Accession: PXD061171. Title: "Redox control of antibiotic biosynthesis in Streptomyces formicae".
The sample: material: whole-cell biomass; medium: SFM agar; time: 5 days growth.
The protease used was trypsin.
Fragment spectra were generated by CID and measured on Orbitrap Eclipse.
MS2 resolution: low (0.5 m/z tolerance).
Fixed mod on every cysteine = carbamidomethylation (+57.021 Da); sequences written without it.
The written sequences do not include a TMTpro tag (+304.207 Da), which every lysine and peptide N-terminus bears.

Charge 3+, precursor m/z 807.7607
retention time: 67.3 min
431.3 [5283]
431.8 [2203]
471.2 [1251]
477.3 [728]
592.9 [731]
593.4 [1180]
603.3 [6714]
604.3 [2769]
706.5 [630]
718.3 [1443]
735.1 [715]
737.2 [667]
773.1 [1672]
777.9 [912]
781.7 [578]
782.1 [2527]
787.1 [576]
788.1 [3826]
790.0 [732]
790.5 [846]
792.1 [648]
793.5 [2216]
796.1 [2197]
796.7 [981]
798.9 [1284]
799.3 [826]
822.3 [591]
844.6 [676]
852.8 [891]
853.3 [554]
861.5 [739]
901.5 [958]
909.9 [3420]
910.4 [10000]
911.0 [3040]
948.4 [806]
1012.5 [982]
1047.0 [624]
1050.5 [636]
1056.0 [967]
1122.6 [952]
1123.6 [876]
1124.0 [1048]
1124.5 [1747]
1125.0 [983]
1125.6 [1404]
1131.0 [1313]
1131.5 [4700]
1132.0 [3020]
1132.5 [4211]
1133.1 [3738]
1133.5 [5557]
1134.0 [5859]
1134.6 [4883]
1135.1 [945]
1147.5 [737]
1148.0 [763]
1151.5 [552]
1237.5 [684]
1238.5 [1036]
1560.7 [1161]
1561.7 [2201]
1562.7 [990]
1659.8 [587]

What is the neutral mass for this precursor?
2420.260 Da, found by subtracting 1.00728 from the m/z and multiplying the difference by 3.

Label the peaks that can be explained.
m/z 603.3: y5
m/z 718.3: y6
m/z 948.4: y8
m/z 1237.5: y11
m/z 1560.7: y14
m/z 477.3: b2
m/z 861.5: b5
m/z 431.3: b5^2+
m/z 592.9: b8^2+
m/z 788.1: b12^2+
m/z 852.8: b13^2+
m/z 910.4: b14^2+
m/z 1012.5: b16^2+
m/z 1056.0: b17^2+
m/z 1124.5: b18^2+
m/z 604.3: y5 iso1

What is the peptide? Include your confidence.
TALRDPLLSTTTEDGFSHR, 99%